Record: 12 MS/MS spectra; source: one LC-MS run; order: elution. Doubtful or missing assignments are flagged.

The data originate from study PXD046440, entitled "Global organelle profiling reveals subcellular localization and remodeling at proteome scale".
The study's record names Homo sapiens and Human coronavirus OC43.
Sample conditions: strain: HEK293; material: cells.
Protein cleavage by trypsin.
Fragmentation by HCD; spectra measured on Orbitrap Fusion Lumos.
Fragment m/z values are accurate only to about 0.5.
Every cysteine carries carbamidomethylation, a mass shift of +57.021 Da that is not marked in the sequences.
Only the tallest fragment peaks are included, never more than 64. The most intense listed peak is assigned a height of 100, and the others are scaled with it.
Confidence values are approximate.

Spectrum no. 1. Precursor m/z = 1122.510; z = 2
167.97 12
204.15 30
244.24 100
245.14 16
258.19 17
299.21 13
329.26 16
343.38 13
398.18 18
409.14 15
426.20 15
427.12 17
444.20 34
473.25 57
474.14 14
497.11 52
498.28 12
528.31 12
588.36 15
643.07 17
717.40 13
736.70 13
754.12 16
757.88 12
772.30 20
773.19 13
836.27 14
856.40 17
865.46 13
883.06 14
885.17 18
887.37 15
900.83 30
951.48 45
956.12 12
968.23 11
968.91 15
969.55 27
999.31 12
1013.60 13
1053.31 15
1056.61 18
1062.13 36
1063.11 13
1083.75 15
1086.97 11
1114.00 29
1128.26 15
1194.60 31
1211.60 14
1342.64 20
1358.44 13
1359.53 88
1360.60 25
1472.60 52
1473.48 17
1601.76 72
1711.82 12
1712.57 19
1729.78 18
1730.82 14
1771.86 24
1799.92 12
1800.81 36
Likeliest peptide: DQVTAQEIFQ(deam)DNHEDGPTAK
ID confidence: low, 60%
Alternatives: DQVTAQEIFQDN(deam)HEDGPTAK (very low, 20%); another sequence or form (very low, 20%)
What each peak is (first sequence):
- b2, 244.24
- y12, 1359.53
- y14, 1601.76
- y5, 473.25
- y13, 1472.60
- b5-H2O, 497.11
- y17++, 951.48
- y16, 1800.81
- b4, 444.20
- y16++, 900.83
- y12 M+1, 1360.60
- b15, 1771.86
- y12-NH3, 1342.64
- b7, 772.30
- y15, 1729.78
- y4-H2O, 398.18
- y13 M+1, 1473.48
- b4-NH3, 427.12
- y15-H2O++, 856.40
- y6, 588.36
- b4-H2O, 426.20
- y5 M+1, 474.14
- y15 M+1, 1730.82
- y7, 717.40
- y15++, 865.46
- y15-H2O, 1711.82

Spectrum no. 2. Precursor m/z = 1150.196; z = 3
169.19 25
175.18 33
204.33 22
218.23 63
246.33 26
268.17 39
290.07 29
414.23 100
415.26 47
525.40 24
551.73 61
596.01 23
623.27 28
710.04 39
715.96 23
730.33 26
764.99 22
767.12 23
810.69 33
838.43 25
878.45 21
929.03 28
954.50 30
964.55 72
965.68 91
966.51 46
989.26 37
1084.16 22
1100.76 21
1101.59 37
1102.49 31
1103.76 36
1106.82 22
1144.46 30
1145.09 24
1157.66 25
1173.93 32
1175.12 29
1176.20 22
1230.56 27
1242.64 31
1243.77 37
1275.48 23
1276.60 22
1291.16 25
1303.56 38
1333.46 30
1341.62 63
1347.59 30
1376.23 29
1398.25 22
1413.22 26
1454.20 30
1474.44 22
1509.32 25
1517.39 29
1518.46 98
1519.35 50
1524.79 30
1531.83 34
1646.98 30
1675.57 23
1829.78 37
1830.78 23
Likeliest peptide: LEGADHSCTMGDAEEAQ(deam)IDDEAHPVLLQPVAK selected as M+1
ID confidence: low, 55%
Alternatives: LEGADHSCTMGDAEEAQIDDEAHPVLLQPVAK selected as M+2 (very low, 20%); LEGADHSCTMGDAEEAQIDDEAHPVLLQ(deam)PVAK selected as M+1 (very low, 15%)
What each peak is (first sequence):
- y4, 414.23
- y9, 964.55
- y2, 218.23
- b7, 710.04
- y10, 1101.59
- y14, 1531.83
- b22++ or y22++, 1173.93
- b23++, 1242.64
- b28++, 1517.39
- b6, 623.27
- y23-NH3++ or y23-H2O++, 1230.56
- y26++, 1413.22
- b24++, 1291.16
- y21++, 1145.09
- y5-NH3, 525.40
- b14, 1474.44
- y16-H2O++, 878.45

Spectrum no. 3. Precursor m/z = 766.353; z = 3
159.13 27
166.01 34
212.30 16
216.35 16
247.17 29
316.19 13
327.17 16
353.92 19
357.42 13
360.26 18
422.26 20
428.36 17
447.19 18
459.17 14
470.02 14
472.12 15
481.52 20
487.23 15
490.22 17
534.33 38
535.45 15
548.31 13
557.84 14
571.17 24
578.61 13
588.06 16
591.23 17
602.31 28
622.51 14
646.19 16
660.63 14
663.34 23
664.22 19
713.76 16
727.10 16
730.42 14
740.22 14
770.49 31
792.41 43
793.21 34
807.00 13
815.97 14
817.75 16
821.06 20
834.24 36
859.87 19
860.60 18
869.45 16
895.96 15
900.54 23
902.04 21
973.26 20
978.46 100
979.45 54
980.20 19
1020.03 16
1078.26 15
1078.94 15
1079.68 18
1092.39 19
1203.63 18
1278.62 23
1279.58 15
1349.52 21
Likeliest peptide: VM(ox)SSIGNELANSVWEESSQGR selected as M+1
ID confidence: fairly high, 85%
Alternatives: VM(ox)SSIGNELAN(deam)SVWEESSQGR (very low, 10%)
Formula: C94H150N28O37S
Backbone bonds with an ion: 10 of 20
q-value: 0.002
What each peak is (first sequence):
- y8, 978.46
- y8 M+1, 979.45
- y7, 792.41
- y5 or b5, 534.33
- b8, 834.24
- b2, 247.17
- imm(W), 159.13
- y11, 1278.62
- y6, 663.34
- y12, 1349.52
- y4, 447.19
- y3, 360.26
- b6, 591.23
- b15++, 817.75
- y11 M+1, 1279.58
- b11-H2O++, 557.84
- b3-H2O, 316.19

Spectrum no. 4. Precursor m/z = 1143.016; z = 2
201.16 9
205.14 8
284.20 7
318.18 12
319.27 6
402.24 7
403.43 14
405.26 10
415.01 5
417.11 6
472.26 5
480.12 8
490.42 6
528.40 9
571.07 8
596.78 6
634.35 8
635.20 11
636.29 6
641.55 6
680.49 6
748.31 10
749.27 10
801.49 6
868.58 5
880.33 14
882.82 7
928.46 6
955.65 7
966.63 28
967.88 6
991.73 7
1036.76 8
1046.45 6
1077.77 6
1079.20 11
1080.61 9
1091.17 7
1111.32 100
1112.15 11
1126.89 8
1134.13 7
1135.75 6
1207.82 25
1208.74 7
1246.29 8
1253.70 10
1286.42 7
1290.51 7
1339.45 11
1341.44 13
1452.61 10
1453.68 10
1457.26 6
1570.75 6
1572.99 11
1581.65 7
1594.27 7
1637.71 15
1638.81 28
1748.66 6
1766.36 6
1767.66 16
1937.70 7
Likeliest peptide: SIM(ox)GLEGEDEGAISMLSDN(deam)TAK
ID confidence: medium, 80%
Alternatives: another sequence or form (very low, 20%)
What each peak is:
- y16, 1638.81
- y17, 1767.66
- y8, 880.33
- b4, 405.26
- y14, 1452.61
- y14 M+1, 1453.68
- b2, 201.16
- y10, 1080.61
- y19, 1937.70
- y15, 1581.65
- parent-H2O++, 1134.13
- a13, 1290.51
- a5, 490.42
- y4-NH3, 417.11

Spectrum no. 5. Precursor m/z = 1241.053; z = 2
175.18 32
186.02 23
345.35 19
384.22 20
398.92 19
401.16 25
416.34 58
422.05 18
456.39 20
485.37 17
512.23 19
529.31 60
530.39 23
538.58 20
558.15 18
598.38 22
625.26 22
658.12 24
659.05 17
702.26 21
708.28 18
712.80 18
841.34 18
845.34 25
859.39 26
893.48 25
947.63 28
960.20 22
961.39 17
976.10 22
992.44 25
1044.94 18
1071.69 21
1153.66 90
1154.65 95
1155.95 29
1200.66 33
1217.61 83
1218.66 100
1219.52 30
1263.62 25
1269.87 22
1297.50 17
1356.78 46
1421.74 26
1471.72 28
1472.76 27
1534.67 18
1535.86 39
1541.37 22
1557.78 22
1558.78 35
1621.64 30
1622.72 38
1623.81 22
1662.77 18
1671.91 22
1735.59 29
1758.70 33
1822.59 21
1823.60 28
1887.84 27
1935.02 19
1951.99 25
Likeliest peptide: GWTGQESLSDSDPEM(ox)WELLQR selected as M+1
ID confidence: low, 45%
Alternatives: another sequence or form (low, 55%)
What each peak is:
- y9, 1217.61
- y4, 529.31
- y3, 416.34
- y1, 175.18
- y13, 1621.64
- b16 M+1, 1823.60
- b8, 859.39
- b12, 1263.62
- y16++, 976.10
- b16, 1822.59
- b4-H2O, 384.22
- b5-H2O, 512.23
- b3, 345.35
- b8-H2O, 841.34
- y12, 1534.67

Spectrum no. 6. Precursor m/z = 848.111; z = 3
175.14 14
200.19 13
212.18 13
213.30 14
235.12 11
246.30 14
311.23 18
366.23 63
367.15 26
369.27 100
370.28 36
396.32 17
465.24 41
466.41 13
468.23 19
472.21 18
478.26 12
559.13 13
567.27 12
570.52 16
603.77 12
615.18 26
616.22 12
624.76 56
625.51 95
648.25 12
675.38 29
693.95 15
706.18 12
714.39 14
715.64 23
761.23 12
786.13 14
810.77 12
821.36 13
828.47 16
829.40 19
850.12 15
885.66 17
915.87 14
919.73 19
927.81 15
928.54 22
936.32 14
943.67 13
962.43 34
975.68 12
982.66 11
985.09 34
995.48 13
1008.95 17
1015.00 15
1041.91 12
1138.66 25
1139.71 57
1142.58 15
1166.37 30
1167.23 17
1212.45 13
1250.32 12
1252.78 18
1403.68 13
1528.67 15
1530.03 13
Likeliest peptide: DLHVPIPAVAEM(ox)NPNVNVFVPPR selected as M+1
ID confidence: low, 50%
Alternatives: DLHVPIPAVAEM(ox)NPNVN(deam)VFVPPR (very low, 20%); DLHVPIPAVAEM(ox)NPN(deam)VNVFVPPR (very low, 15%); another sequence or form (very low, 15%)
What each peak is (first sequence):
- y3, 369.27
- b3, 366.23
- b4, 465.24
- y3 M+1, 370.28
- b6, 675.38
- y10, 1138.66
- y4, 468.23
- y11, 1252.78
- y16++, 885.66
- y7, 828.47
- y15++, 850.12
- y13, 1528.67
- b11, 1142.58
- y6, 714.39
- y1, 175.14
- b4 M+1, 466.41
- b13, 1403.68

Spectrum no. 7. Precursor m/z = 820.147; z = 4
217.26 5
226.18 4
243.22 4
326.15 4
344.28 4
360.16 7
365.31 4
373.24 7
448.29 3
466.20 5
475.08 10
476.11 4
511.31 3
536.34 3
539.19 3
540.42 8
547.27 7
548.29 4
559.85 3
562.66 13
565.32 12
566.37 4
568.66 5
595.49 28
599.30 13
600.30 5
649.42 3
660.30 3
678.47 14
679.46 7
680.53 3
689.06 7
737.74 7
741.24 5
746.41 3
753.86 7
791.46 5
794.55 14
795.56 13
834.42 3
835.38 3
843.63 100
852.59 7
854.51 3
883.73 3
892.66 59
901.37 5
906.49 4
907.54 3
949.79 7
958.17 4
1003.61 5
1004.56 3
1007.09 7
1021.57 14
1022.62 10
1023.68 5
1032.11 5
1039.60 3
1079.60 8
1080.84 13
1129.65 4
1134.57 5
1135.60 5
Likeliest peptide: not identified

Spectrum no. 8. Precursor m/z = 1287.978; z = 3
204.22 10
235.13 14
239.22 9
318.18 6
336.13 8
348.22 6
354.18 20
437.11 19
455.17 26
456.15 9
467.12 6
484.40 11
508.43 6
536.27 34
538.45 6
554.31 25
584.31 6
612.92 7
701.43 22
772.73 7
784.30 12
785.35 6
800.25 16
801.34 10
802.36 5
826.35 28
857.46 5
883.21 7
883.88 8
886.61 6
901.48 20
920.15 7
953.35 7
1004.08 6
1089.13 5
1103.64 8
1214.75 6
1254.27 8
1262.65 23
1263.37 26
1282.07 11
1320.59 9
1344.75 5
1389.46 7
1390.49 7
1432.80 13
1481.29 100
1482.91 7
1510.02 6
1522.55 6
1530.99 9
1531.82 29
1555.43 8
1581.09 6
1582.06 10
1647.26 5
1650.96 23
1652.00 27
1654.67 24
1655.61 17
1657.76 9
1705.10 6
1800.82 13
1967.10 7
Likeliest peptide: SEHTVFVTPPEIPHLPNGEEPPLQ(deam)YSYNGFPVLR
ID confidence: medium, 65%
Alternatives: SEHTVFVTPPEIPHLPN(deam)GEEPPLQYSYNGFPVLR (very low, 10%); SEHTVFVTPPEIPHLPNGEEPPLQYSYN(deam)GFPVLR (very low, 5%); another sequence or form (very low, 20%)
What each peak is (first sequence):
- y26++, 1481.29
- b5-H2O, 536.27
- y27++, 1531.82
- y14++, 826.35
- y14, 1652.00
- b4, 455.17
- y22++, 1263.37
- b5, 554.31
- y29++, 1654.67
- b6, 701.43
- b3, 354.18
- b8, 901.48
- y25++, 1432.80
- y4, 484.40
- parent-H2O+++, 1282.07
- b4 M+1, 456.15
- b27++, 1530.99
- y29+++, 1103.64
- b3-H2O, 336.13
- y22-H2O++, 1254.27
- y17, 1967.10
- b11++, 612.92
- y21++, 1214.75
- y11, 1344.75

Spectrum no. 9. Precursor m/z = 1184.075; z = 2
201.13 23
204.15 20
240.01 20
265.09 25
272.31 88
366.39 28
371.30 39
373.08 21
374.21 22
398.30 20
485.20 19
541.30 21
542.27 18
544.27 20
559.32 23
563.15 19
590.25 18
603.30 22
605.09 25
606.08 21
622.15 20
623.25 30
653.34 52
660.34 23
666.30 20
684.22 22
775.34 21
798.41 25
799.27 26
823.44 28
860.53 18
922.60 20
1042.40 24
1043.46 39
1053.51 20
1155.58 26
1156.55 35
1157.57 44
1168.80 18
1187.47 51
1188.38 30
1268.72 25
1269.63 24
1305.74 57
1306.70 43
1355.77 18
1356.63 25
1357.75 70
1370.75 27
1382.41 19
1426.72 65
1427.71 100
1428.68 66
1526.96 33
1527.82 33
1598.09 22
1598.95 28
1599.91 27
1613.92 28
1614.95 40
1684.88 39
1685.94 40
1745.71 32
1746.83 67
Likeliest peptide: TYTMGEASVASLLEDEQ(deam)GIVPR
ID confidence: fairly high, 85%
Alternatives: another sequence or form (very low, 15%)
Formula: C101H163N25O38S
Backbone bonds with an ion: 13 of 21
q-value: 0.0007
What each peak is:
- y13, 1427.71
- y2, 272.31
- y13 M+1, 1428.68
- y16 M+1, 1685.94
- y3, 371.30
- y9, 1043.46
- y16, 1684.88
- y10, 1156.55
- y14 M+1, 1527.82
- y14, 1526.96
- y15, 1613.92
- b8-H2O, 823.44
- b3, 366.39
- y7, 799.27
- b2, 265.09
- y12, 1356.63
- y5, 541.30
- b9-H2O, 922.60

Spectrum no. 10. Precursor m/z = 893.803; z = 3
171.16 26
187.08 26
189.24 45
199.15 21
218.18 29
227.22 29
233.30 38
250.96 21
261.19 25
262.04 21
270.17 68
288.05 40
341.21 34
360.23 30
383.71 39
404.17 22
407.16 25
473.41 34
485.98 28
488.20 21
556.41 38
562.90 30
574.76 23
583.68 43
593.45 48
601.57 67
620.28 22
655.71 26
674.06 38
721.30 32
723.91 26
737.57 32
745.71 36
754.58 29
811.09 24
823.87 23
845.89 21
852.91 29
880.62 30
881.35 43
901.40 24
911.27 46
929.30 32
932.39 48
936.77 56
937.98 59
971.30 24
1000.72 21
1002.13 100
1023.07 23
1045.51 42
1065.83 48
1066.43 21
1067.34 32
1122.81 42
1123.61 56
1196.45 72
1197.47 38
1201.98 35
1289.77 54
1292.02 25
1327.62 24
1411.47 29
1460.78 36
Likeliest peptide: TSVFLEELNEAVRPLQ(deam)DYGISVAK
ID confidence: medium, 65%
Alternatives: TSVFLEELNEAVRPLQDYGISVAK selected as M+1 (very low, 15%); TSVFLEELN(deam)EAVRPLQDYGISVAK (very low, 10%)
What each peak is (first sequence):
- y18++, 1002.13
- y21++, 1196.45
- b3-H2O, 270.17
- y17++, 937.98
- y23++, 1289.77
- b2, 189.24
- y16++, 881.35
- b3, 288.05
- y7, 737.57
- y2, 218.18
- b2-H2O, 171.16
- y13++, 723.91
- a4, 407.16
- b8-H2O, 901.40
- y15++, 823.87
- y4, 404.17
- y19++, 1066.43

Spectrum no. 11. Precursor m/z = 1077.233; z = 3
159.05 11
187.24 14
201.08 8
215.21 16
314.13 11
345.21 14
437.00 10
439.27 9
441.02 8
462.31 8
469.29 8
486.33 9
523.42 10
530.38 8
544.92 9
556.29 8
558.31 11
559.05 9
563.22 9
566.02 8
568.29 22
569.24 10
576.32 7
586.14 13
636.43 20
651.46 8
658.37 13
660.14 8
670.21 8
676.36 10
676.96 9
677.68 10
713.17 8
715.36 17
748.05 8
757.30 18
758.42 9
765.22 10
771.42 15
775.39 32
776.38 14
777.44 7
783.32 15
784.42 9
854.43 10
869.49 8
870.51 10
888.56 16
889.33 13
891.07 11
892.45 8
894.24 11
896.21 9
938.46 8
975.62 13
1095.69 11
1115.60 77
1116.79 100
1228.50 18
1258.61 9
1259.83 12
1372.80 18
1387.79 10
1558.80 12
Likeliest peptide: DVGFGSLVIPGGSVASNLATSALPAGNVFNAPTK selected as M+1
ID confidence: medium, 75%
Alternatives: DVGFGSLVIPGGSVASN(deam)LATSALPAGNVFNAPTK (very low, 10%); another sequence or form (very low, 15%)
What each peak is (first sequence):
- y11, 1115.60
- b8, 775.39
- b8-H2O, 757.30
- b9, 888.56
- b2, 215.21
- y3, 345.21
- y7, 776.38
- b7-H2O, 658.37
- y16, 1558.80
- y11++, 558.31
- b7, 676.36
- b9-H2O, 870.51
- b6, 563.22
- y5, 530.38
- y7 M+1, 777.44

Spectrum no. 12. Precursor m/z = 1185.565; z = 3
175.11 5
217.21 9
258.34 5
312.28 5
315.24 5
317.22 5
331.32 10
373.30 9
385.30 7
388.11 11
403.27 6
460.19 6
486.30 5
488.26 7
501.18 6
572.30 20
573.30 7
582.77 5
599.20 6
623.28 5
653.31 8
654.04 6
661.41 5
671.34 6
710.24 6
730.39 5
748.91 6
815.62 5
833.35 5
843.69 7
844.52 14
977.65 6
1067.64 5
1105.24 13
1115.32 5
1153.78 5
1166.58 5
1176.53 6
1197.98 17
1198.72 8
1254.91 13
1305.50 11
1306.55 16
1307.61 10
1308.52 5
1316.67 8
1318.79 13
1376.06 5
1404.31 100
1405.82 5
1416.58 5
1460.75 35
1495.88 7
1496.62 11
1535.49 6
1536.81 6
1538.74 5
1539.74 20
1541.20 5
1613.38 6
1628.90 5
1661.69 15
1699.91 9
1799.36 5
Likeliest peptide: MTPFSAIGLELWSMTSDIFFDN(deam)FIICADRR
ID confidence: low, 45%
Alternatives: another sequence or form (low, 55%)
What each peak is:
- y23++, 1404.31
- y24++, 1460.75
- y26++, 1539.74
- y19++, 1197.98
- y28++, 1661.69
- y13++, 844.52
- a12 or y21++, 1318.79
- y18++, 1105.24
- y20++, 1254.91
- y25++, 1496.62
- y2, 331.32
- a14, 1536.81
- b15++, 833.35
- b3-H2O, 312.28
- a13, 1405.82
- y1, 175.11
- b7-H2O, 730.39